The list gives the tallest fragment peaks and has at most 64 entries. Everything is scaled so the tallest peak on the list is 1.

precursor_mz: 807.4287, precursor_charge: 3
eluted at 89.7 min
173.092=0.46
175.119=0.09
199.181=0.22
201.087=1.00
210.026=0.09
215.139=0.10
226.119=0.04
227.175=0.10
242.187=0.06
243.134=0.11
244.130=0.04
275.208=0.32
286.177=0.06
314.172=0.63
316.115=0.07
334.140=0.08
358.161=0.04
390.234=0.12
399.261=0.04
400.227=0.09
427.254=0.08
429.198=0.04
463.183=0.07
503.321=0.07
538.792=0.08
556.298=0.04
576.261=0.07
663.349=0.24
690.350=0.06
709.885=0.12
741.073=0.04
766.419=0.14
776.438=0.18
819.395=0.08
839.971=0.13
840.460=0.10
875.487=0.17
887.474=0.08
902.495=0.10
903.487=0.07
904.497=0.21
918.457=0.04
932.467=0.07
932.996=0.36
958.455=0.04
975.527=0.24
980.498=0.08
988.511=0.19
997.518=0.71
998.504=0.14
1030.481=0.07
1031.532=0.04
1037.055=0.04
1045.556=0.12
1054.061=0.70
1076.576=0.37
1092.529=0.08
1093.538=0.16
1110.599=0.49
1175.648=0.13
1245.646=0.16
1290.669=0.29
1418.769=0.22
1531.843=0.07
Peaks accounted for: 173.092 is a2; 199.181 is int. LL-CO; 201.087 is b2; 215.139 is int. EL-CO; 227.175 is int. LL; 242.187 is int. LK; 243.134 is int. EL; 244.130 is int. KN(+0.98); 275.208 is y2; 286.177 is a3; 314.172 is b3; 316.115 is int. EDA; 334.140 is int. DAF; 358.161 is int. LED; 390.234 is y3; 399.261 is a4; 427.254 is b4; 429.198 is int. LEDA; 463.183 is int. EDAF; 503.321 is y4; 538.792 is y9²⁺; 556.298 is b5; 663.349 is y5; 709.885 is y12²⁺; 766.419 is y13²⁺; 776.438 is y6; 839.971 is y14²⁺; 875.487 is y15²⁺; 887.474 is y7-NH3; 904.497 is y7; 932.996 is y16²⁺; 975.527 is y8; 988.511 is y17-H2O²⁺; 997.518 is y17²⁺; 1045.556 is y18-NH3²⁺; 1054.061 is y18²⁺; 1076.576 is y9; 1110.599 is y19²⁺; 1175.648 is y10; 1245.646 is b11; 1290.669 is y11; 1418.769 is y12; 1531.843 is y13
Sequence: AELLEDAFLKN(+0.98)VTAQIC(+57.02)IDKK (confidence 0.99)
Modifications: deamidation on N11 and carbamidomethylation on C17; Theoretical neutral mass: 2419.2669 Da; Precursor mass error: -1.1 ppm; Cleavages seen: 18 of 20; Source protein: Collagen alpha-1(VI) chain (COL6A1, P12109); Position in protein: 794-814; Protein's organism: Homo sapiens; Order not shown by the fragments: A1-E2

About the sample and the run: This sample is of Homo sapiens origin. Experimental condition: material: lung tissue; clinical group: lung adenocarcinoma tumor; method: nanoLC-MS/MS, Q Exactive Plus, data-dependent, label-free. Fragmentation was done with HCD.